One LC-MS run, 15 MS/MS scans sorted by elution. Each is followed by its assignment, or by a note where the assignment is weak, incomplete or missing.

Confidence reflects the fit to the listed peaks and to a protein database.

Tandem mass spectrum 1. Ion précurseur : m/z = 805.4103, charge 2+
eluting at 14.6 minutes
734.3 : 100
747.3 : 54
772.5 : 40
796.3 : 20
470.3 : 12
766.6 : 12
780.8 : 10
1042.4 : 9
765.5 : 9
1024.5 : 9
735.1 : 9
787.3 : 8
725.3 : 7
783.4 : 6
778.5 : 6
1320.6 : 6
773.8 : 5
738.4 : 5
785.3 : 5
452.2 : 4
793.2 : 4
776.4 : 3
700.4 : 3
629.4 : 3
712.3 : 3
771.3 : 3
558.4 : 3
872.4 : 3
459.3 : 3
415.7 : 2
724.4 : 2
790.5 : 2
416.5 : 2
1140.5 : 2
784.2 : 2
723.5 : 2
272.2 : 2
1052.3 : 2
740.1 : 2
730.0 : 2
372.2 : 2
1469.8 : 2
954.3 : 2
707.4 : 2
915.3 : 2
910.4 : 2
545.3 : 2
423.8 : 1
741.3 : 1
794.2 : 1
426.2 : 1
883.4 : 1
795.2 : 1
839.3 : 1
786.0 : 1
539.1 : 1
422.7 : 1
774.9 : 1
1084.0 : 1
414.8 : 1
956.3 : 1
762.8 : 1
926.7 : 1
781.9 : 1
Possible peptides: {"(+229.16)-AASVAAATTS(+79.97)PTPR": "95%"}
Assigned peaks: y4 (470.3), y6 (738.4), b3 (459.3), b4 (558.4), b5 (629.4), b6 (700.4), b7 (771.3), b8 (872.4), y4-H2O (452.2), y9-H3PO4 (883.4), b10-H3PO4 (1042.4), b12-H2O (1320.6), parent-H2O++ (796.3)

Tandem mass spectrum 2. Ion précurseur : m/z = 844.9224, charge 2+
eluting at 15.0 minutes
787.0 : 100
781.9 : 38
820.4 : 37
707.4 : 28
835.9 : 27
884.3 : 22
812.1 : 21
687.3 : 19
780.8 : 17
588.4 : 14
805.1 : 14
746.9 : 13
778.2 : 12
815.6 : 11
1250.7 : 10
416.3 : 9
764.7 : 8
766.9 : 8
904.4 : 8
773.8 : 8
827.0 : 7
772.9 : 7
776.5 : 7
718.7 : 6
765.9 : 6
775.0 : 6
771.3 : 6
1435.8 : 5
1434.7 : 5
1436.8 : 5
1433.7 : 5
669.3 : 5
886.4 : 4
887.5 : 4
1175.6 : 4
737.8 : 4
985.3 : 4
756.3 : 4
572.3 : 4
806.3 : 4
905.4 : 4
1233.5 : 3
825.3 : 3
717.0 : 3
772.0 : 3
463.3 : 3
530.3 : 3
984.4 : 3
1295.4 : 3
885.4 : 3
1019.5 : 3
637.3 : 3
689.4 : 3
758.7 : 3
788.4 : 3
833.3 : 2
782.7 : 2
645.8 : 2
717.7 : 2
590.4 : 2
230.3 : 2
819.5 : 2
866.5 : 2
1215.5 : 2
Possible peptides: {"(+229.16)-ADRDQS(+79.97)PFSK(+229.16)": "95%"}
Assigned peaks: y2 (463.3), y4 (707.4), y8++ (637.3), b2 (416.3), b3 (572.3), b4 (687.3), b5 (815.6), y5-H3PO4 (776.5), y6-H2O (984.4), y7-H3PO4 (1019.5), y8-H3PO4 (1175.6), y8-H3PO4++ (588.4), b4-H2O (669.3), b6-H3PO4 (884.3), b9-H3PO4 (1215.5), parent-H2O++ (835.9), b6-H3PO4 isotope (885.4)

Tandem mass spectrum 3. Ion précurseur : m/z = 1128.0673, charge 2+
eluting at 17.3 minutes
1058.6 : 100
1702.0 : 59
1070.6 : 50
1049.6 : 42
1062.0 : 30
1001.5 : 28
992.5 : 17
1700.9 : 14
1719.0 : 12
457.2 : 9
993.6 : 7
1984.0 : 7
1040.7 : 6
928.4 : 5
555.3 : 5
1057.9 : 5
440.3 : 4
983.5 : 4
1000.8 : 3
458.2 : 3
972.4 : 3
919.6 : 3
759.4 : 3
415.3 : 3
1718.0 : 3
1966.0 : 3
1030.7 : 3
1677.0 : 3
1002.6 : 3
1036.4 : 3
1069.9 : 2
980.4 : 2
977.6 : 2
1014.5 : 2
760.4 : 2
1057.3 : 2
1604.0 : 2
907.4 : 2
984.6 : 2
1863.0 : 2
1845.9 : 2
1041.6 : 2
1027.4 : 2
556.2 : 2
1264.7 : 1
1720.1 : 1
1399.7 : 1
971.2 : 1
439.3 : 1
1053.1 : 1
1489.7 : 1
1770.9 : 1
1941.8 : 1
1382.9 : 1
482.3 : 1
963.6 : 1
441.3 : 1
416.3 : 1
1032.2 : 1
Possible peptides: {"(+42.01)-MEVK(+229.16)PPPGRPQPDS(+79.97)GRR": "90%"}
Assigned peaks: y4 (555.3), y8 (992.5), b4 (759.4), b13 (1700.9), y4-H3PO4 (457.2), y16-H3PO4 (1984.0), y4-H3PO4 isotope (458.2), y4 isotope (556.2), b4 isotope (760.4), y8 isotope (993.6)

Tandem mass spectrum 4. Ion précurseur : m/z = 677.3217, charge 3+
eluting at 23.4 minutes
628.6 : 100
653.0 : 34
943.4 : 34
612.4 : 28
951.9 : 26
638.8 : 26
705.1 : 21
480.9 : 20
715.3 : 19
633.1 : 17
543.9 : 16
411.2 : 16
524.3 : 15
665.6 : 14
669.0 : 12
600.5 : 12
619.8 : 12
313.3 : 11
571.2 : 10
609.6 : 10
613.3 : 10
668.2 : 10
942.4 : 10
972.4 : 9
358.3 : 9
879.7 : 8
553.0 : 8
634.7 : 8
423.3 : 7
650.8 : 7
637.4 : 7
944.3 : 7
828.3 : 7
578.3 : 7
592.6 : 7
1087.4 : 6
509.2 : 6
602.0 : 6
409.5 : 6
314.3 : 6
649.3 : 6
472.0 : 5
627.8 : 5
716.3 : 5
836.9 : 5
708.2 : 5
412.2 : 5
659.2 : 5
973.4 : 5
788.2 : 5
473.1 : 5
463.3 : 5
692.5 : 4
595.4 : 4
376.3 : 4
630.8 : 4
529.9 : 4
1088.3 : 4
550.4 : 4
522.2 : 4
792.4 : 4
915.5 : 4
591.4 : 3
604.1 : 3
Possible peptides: {"(+229.16)-QPS(+79.97)PSHDGSLSPLQDR": "95%"}
Assigned peaks: y5 (628.6), y6 (715.3), y8 (915.5), y9 (972.4), y10 (1087.4), y13++ (705.1), y15++ (836.9), b1 (358.3), b6 (943.4), b9++ (602.0), b3-H3PO4 (524.3), b6-H3PO4++ (423.3), b7-H3PO4++ (480.9), b8-H3PO4++ (509.2), b9-H3PO4++ (553.0), b10-H3PO4++ (609.6), b11-H3PO4++ (653.0), b15-H3PO4++ (879.7), y6 isotope (716.3), b6 isotope (944.3), y9 isotope (973.4), y10 isotope (1088.3)

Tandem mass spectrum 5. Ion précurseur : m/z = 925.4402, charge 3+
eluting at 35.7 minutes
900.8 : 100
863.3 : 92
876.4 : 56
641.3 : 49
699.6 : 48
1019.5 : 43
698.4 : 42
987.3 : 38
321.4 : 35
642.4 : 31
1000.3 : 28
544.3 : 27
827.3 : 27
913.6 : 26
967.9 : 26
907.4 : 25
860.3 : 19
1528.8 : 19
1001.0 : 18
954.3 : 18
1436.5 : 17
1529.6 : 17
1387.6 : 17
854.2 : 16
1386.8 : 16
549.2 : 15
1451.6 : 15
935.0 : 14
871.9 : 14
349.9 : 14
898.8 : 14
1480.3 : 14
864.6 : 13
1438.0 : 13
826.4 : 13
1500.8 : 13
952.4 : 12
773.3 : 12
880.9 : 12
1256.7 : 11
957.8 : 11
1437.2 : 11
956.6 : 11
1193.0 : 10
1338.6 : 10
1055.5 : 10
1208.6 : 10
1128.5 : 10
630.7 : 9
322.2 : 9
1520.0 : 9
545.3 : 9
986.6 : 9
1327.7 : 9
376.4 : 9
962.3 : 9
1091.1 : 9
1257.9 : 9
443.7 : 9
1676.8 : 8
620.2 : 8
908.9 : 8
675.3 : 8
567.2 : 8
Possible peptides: {"(+229.16)-TQSSAS(+79.97)LAASYAAQQHPQAAASYR": "30%", "(+229.16)-TQSS(+79.97)ASLAASYAAQQHPQAAASYR": "30%", "(+229.16)-TQS(+79.97)SASLAASYAAQQHPQAAASYR": "25%", "(+229.16)-T(+79.97)QSSASLAASYAAQQHPQAAASYR": "10%"}
These differ only in where the modification sits.
Assigned peaks (first sequence): y5 (567.2), y8 (863.3), y9 (1000.3), y10 (1128.5), y11 (1256.7), y12 (1327.7), y13++ (699.6), y16++ (860.3), y18++ (952.4), b8 (1055.5), b16++ (956.6), y5-H2O (549.2), y19-H3PO4++ (987.3), b12-H3PO4++ (675.3), b15-H3PO4 (1676.8), b16-H3PO4++ (907.4), b20-H3PO4++ (1091.1), y11 isotope (1257.9)

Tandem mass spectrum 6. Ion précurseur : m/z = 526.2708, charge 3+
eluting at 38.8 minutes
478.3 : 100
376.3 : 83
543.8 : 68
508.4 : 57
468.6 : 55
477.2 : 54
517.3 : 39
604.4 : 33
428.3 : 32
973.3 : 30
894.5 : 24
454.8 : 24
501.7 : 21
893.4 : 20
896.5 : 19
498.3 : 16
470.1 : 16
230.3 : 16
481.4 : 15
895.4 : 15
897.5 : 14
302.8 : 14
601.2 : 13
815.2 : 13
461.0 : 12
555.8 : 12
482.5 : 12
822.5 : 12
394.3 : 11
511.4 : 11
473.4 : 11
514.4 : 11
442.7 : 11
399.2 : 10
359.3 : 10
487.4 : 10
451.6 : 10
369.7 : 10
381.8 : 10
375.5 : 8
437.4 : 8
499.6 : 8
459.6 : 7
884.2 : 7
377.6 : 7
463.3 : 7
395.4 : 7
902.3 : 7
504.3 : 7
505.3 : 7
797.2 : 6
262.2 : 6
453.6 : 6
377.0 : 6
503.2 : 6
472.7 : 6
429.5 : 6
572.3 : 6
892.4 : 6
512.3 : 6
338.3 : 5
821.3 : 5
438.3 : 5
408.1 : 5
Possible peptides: {"(+229.16)-AS(+79.97)PSYSALDK(+229.16)": "80%", "(+229.16)-ASPSY(+79.97)SALDK(+229.16)": "10%", "(+229.16)-ASPS(+79.97)YSALDK(+229.16)": "5%"}
These differ only in where the modification sits.
Assigned peaks (first sequence): y1 (376.3), y3 (604.4), y3++ (302.8), y4++ (338.3), y5++ (381.8), y6++ (463.3), y8++ (555.8), b5 (815.2), b5++ (408.1), b6 (902.3), b6++ (451.6), b7 (973.3), b7++ (487.4), b8++ (543.8), b9++ (601.2), y2-H2O (473.4), b5-H2O (797.2), b5-H2O++ (399.2), b6-H2O++ (442.7), b7-H2O++ (478.3), b5-H3PO4++ or y1-NH3 (359.3)

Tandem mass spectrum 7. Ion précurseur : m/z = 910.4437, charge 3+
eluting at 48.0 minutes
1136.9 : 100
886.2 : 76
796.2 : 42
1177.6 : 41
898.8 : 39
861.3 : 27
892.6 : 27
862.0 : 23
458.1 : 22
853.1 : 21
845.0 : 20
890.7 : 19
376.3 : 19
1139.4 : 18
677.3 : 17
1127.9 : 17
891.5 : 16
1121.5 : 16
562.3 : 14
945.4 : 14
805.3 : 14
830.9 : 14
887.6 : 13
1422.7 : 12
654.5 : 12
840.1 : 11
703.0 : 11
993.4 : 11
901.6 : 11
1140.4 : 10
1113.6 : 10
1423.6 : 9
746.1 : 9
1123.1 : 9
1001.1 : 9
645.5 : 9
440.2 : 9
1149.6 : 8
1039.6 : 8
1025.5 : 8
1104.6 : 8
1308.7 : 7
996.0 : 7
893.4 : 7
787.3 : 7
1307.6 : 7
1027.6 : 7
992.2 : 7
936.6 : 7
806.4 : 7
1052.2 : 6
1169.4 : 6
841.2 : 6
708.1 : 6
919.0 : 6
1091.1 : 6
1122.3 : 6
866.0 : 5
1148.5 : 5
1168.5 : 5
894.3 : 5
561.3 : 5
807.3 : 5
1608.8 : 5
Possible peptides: {"(+42.01)-M(+15.99)WVLLFC(+57.02)LVMASC(+57.02)QYS(+79.97)LLK(+229.16)": "50%", "(+42.01)-M(+15.99)WVLLFC(+57.02)LVMAS(+79.97)C(+57.02)QYSLLK(+229.16)": "35%"}
These differ only in where the modification sits.
Assigned peaks (first sequence): y1 (376.3), y8 (1307.6), y8++ (654.5), y11 (1608.8), y11++ (805.3), y12++ (861.3), b8 (1121.5), b11 (1422.7), y11-H2O++ (796.2), y13-H3PO4++ (892.6), b11-H2O++ (703.0), b14-H2O++ (890.7), y17++ or b18++ (1177.6), b11 isotope (1423.6)

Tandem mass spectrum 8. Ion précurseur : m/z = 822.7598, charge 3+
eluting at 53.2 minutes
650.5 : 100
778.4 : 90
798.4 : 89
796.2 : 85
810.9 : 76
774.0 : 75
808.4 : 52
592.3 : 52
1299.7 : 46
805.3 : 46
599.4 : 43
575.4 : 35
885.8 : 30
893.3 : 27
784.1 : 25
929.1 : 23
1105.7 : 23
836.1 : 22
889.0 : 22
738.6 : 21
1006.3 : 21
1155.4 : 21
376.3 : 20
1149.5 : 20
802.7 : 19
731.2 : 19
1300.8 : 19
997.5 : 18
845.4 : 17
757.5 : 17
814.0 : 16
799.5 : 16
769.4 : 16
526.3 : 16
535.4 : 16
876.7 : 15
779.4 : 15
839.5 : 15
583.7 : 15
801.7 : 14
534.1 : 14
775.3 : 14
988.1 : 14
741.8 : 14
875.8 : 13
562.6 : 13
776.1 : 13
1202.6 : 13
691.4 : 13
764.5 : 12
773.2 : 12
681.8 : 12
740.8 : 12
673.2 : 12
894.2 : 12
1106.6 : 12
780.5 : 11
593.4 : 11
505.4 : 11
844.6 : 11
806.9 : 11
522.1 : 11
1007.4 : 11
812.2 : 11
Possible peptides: {"(+229.16)-SGRS(+79.97)PTGNTPPVIDSVSEK(+229.16)": "45%", "(+229.16)-SGRSPTGNT(+79.97)PPVIDSVSEK(+229.16)": "35%", "(+229.16)-S(+79.97)GRSPTGNTPPVIDSVSEK(+229.16)": "10%", "(+229.16)-SGRSPT(+79.97)GNTPPVIDSVSEK(+229.16)": "5%"}
These differ only in where the modification sits.
Assigned peaks (first sequence): y1 (376.3), y2 (505.4), y3 (592.3), y4 (691.4), y5 (778.4), y6 (893.3), y7 (1006.3), y8 (1105.7), y9 (1202.6), y10 (1299.7), y10++ (650.5), y15++ (885.8), b12++ (731.2), b4-H3PO4 (599.4), b9-H2O (1149.5), b9-H3PO4++ (535.4), b13-H3PO4++ (738.6), b14-H3PO4++ (796.2), b14-H2O++ (836.1), b15-H3PO4++ (839.5), b16-H2O++ (929.1), b12-H3PO4++ or b11++ (681.8), y3 isotope (593.4), y5 isotope (779.4), y6 isotope (894.2), y7 isotope (1007.4), y8 isotope (1106.6), y10 isotope (1300.8)

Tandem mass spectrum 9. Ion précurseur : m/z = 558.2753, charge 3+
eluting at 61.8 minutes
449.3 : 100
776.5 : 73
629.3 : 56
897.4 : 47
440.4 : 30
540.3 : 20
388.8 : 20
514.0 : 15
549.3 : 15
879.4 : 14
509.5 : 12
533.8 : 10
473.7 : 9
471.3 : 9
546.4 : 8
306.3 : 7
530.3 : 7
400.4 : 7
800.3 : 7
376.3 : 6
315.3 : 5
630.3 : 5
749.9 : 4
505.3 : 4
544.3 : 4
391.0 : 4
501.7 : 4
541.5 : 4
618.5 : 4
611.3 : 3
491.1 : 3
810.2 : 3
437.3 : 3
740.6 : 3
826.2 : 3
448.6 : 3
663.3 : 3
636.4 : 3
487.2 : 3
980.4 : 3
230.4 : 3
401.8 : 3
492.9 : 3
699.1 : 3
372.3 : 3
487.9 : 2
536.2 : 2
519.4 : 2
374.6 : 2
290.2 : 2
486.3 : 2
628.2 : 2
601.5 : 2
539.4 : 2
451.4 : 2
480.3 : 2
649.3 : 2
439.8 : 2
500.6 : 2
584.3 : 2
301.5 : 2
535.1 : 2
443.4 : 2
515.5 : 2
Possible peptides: {"(+229.16)-AAVSAFPTDS(+79.97)LER": "95%"}
Assigned peaks: y4 (584.3), y6 (800.3), y7 (897.4), y7++ (449.3), b2 (372.3), b3 (471.3), b6 (776.5), b6++ (388.8), b12++ (749.9), y4-H3PO4 (486.3), y7-H2O (879.4), y7-H2O++ (440.4), y8-H3PO4++ (473.7), y8-H2O++ (514.0), y9-H3PO4++ (509.5), y9-H2O++ (549.3), b4-H2O (540.3), b11-H3PO4++ (636.4), a3 (443.4), b5 or b10++ (629.3), b4-H2O isotope (541.5)

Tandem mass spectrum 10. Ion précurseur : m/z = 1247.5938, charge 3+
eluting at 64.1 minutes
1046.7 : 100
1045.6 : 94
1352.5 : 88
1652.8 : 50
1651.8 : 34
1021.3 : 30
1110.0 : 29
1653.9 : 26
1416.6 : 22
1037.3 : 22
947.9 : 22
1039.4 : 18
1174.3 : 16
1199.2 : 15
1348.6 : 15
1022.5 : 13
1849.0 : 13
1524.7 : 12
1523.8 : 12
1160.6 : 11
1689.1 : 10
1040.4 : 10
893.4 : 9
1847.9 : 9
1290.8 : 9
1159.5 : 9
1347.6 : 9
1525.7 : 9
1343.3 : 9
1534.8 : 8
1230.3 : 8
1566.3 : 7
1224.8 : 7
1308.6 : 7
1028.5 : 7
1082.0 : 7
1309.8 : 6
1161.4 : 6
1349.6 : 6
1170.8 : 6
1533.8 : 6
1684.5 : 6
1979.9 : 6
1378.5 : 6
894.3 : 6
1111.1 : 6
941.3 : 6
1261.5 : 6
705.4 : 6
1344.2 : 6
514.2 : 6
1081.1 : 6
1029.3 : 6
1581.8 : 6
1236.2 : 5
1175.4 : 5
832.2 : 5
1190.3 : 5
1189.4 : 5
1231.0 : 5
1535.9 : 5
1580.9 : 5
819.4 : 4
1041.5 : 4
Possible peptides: {"(+229.16)-NTS(+79.97)PTTQPTASGAGAPVMTGAGESTNPENSELK(+229.16)": "70%", "(+229.16)-NT(+79.97)SPTTQPTASGAGAPVMTGAGESTNPENSELK(+229.16)": "10%", "(+229.16)-NTSPT(+79.97)TQPTASGAGAPVMTGAGESTNPENSELK(+229.16)": "5%"}
These differ only in where the modification sits.
Assigned peaks (first sequence): y4 (705.4), y5 (819.4), y7 (1045.6), y8 (1159.5), y10 (1347.6), y12 (1533.8), y16++ (947.9), y19++ (1081.1), y20++ (1110.0), b7 (1039.4), b10 (1308.6), b13 (1523.8), b14 (1580.9), b15 (1651.8), b17 (1847.9), y7-NH3 (1028.5), b3-H3PO4 (514.2), b6-H2O (893.4), b11-NH3 (1378.5), b26++ or b27-H3PO4++ (1348.6), y7-NH3 isotope (1029.3), b7 isotope (1040.4), b10 isotope (1309.8), b13 isotope (1524.7), b14 isotope (1581.8), b17 isotope (1849.0)

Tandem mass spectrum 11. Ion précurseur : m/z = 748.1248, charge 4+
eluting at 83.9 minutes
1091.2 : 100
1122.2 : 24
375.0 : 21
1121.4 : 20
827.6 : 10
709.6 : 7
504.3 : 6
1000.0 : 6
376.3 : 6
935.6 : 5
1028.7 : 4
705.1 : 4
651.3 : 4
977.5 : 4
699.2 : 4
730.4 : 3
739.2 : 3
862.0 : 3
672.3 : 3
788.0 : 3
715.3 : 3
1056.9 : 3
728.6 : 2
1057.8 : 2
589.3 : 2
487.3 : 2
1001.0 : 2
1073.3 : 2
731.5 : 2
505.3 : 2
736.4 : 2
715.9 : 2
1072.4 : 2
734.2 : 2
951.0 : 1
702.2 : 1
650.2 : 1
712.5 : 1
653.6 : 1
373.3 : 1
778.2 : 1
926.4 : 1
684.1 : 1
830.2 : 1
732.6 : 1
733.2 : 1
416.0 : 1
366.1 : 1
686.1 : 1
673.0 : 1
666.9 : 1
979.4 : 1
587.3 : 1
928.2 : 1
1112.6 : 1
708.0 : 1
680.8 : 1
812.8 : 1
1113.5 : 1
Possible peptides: {"(+229.16)-QDK(+229.16)PMDTS(+79.97)VLSEEGGEPFQK(+229.16)": "65%", "(+229.16)-QDK(+229.16)PMDT(+79.97)SVLSEEGGEPFQK(+229.16)": "25%", "(+229.16)-QDK(+229.16)PMDTSVLS(+79.97)EEGGEPFQK(+229.16)": "5%"}
These differ only in where the modification sits.
Assigned peaks (first sequence): y1 (376.3), y2 (504.3), y3 (651.3), y4++ (375.0), b10++ (827.6), b12++ (935.6), b13++ (1000.0), b14++ (1028.7), b15++ (1056.9), y4-H2O (730.4), b8-H3PO4++ (672.3), b11-H2O++ (862.0), b17-H3PO4++ or b16++ (1121.4), y2 isotope (505.3), y4-H2O isotope (731.5)

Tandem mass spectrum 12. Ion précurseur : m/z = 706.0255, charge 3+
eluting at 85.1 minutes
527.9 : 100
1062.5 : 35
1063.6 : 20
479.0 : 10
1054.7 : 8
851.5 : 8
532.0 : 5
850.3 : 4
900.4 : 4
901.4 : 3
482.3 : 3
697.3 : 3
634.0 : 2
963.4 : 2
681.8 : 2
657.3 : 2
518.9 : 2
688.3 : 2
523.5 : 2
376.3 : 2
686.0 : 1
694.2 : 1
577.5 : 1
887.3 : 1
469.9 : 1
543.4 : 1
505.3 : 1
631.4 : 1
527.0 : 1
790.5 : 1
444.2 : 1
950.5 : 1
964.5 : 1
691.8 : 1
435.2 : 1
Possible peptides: {"(+229.16)-TQFEDLVPS(+79.97)PTSEK(+229.16)": "90%"}
Assigned peaks: y7 (1054.7), y7++ (527.9), y9++ (634.0), b5 (850.3), b6 (963.4), b7 (1062.5), b7++ (532.0), y7-H2O++ (518.9), y7-H3PO4++ or y6++ (479.0), b6 isotope (964.5), b7 isotope (1063.6)

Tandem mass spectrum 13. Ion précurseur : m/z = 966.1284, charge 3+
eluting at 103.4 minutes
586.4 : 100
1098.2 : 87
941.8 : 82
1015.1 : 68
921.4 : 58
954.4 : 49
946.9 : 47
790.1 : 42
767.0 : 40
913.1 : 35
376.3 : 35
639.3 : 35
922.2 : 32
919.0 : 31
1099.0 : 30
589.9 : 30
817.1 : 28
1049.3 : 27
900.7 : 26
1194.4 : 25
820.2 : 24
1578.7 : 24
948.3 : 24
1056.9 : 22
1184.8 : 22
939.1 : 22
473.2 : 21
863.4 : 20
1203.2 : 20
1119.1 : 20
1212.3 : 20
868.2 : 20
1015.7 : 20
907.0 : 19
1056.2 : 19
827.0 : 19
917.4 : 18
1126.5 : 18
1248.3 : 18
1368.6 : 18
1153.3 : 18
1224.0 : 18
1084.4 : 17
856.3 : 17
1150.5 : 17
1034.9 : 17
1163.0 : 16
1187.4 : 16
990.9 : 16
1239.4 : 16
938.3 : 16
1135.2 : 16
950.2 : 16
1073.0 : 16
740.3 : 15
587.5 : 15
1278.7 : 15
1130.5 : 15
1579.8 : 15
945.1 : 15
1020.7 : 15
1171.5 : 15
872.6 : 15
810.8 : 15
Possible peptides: {"(+229.16)-MQEAMTQEVSDVFSDTTT(+79.97)PIK(+229.16)": "80%", "(+229.16)-MQEAMTQEVSDVFSDTT(+79.97)TPIK(+229.16)": "10%"}
These differ only in where the modification sits.
Assigned peaks (first sequence): y1 (376.3), y3 (586.4), y8 (1171.5), y11++ (767.0), b6 (921.4), b8++ (589.9), b9++ (639.3), b11++ (740.3), b12 (1578.7), b12++ (790.1), b13++ (863.4), b14++ (907.0), b16++ (1015.1), b20-H3PO4++ (1212.3), a8 (1150.5), y12++ or y13-H3PO4++ (810.8), y3 isotope (587.5), b12 isotope (1579.8)

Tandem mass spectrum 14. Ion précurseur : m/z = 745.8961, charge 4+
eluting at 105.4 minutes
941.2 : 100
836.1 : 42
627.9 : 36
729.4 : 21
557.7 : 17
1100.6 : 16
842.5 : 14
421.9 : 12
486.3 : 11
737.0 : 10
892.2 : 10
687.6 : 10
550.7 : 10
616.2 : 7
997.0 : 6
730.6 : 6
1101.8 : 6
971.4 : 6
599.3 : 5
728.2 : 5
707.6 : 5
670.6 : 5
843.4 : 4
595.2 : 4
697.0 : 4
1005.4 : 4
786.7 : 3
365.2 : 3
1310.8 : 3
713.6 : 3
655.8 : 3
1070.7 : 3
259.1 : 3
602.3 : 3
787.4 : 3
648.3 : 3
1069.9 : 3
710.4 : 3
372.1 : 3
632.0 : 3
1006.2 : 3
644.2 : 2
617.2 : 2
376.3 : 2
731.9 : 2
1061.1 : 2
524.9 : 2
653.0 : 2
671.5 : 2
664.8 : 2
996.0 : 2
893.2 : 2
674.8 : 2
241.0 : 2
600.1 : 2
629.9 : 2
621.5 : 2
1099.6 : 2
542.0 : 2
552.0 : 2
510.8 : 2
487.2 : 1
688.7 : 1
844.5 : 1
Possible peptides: {"(+229.16)-GTEVLLEEPLPLETARES(+79.97)PSFK(+229.16)": "85%", "(+229.16)-GTEVLLEEPLPLET(+79.97)ARESPSFK(+229.16)": "5%"}
These differ only in where the modification sits.
Assigned peaks (first sequence): y1 (376.3), y12++ (836.1), y12+++ (557.7), y14++ (941.2), y14+++ (627.9), y16++ (1069.9), b4 (616.2), b5 (729.4), b6 (842.5), b6++ (421.9), b7 (971.4), b7++ (486.3), b8 (1100.6), b8++ (550.7), b10 (1310.8), y14-H3PO4++ or y13++ (892.2), b4 isotope (617.2), b5 isotope (730.6)

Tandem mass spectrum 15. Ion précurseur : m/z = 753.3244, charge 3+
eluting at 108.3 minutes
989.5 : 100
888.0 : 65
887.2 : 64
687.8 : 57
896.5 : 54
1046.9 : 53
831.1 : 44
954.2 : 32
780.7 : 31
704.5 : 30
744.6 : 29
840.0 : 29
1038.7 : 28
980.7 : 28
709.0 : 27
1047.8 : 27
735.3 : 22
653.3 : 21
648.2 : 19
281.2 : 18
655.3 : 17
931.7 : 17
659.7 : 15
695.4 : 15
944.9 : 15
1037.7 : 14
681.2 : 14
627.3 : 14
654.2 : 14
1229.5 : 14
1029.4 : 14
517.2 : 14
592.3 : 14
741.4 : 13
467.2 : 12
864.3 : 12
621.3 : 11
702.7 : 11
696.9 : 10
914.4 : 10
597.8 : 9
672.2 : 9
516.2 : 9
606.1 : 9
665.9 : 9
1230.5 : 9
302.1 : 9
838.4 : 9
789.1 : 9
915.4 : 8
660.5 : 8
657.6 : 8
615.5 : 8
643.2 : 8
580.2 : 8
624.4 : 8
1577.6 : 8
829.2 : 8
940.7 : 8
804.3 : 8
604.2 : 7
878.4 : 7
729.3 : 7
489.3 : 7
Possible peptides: {"(+229.16)-MGVMSS(+79.97)PTENSFTLDADF": "85%"}
Assigned peaks: y2 (281.2), y4 (467.2), y5 (580.2), y6 (681.2), y9 (1029.4), b3 (517.2), b4 (648.2), b5 (735.3), b9 (1229.5), b9++ (615.5), b10++ (672.2), b12 (1577.6), b12++ (789.1), b13++ (840.0), b14++ (896.5), b15++ (954.2), b16++ (989.5), b17++ (1046.9), b6-H3PO4 (804.3), b12-H2O++ (780.7), b13-H2O++ (831.1), b14-H2O++ (887.2), b15-H2O++ (944.9), b16-H2O++ (980.7), a3 (489.3), b9 isotope (1230.5)

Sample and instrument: The sample originates from Homo sapiens. Nuclear/cytosolic fractionation; LysC/trypsin digestion, TMT labelling and pooling, Fe-NTA phosphopeptide enrichment, high-pH reversed-phase fractionation (6 fractions); nanoLC on Accucore150 C18, Orbitrap Fusion Lumos, SPS-MS3 TMT. Cleavage enzyme: trypsin. Fragmentation was carried out by CID, with Orbitrap Fusion Lumos as the instrument. Fragment m/z values are accurate only to about 0.5.